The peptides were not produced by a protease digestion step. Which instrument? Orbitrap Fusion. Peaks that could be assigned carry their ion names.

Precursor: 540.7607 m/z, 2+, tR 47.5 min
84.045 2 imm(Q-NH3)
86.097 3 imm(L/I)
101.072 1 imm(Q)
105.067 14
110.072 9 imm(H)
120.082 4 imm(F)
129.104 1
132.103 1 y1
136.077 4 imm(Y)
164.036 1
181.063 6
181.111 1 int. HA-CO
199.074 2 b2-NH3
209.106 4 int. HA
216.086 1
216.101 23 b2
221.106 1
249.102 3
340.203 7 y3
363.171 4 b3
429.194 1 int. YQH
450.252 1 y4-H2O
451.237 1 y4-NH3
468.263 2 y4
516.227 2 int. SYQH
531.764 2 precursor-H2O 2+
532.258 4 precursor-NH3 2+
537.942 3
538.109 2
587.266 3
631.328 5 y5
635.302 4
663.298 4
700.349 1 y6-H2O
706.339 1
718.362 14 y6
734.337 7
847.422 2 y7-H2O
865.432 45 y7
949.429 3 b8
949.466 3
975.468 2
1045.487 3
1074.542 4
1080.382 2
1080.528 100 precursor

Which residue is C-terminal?
L/I = leucine or isoleucine.

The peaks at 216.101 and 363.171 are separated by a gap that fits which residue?
A gap of 147.070 fits phenylalanine (F), residue mass 147.068.

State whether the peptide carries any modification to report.
No, none to report.

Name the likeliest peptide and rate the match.
SQFSYQHAI
Conf.: 0.99

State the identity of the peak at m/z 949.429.
The peak at m/z 949.429 belongs to b8, i.e. the first 8 residues (SQFSYQHA), charge 1+.

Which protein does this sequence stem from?
Eukaryotic translation initiation factor 3 subunit H (EIF3H, O15372), residues 136 to 144.

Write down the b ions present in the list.
b2, b3 and b8.